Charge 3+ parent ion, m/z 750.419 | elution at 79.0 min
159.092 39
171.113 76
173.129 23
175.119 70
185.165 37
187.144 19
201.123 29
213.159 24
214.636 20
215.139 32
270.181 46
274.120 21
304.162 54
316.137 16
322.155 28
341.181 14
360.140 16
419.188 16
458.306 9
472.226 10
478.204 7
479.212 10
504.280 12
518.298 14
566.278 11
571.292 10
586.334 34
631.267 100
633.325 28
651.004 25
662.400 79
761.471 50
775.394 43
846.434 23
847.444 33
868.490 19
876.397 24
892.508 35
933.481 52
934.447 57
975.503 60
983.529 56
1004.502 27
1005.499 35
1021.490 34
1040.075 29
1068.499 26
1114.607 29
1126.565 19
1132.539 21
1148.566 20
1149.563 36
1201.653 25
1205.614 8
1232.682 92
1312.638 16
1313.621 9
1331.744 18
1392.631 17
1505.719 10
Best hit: AVITEEFKVPDKMVGFIIGR (confidence 99%)
Explained intensity: 34%
Backbone bonds with an ion: 11 of 19
Species: Mus musculus
Order taken from the database: A1-V2, T4-E5, E6-K8, D11-K12, G15-F16, I17-G19
Peak labels:
b2 171.113
y1 175.119
internal-PDK 341.181
internal-TEE 360.140
y4 458.306
internal-PDKM 472.226
internal-EFKV 504.280
internal-PDKMV 571.292
y6 662.400
y7 761.471
y15^2 868.490
y8 892.508
y17^2 983.529
y18^2 1040.075
b10 1114.607
y11 1232.682
y12 1331.744

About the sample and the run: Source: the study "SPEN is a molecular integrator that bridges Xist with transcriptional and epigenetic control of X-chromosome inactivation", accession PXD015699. The sample comes from Mus musculus. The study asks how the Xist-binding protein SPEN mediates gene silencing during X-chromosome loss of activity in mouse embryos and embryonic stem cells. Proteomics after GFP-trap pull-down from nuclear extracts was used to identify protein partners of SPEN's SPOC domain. Recorded for this sample: material: nuclear extract; extract: GFP-trap immunoprecipitate. Peptides were generated by digestion with trypsin. Instrument: Q Exactive HF-X, HCD.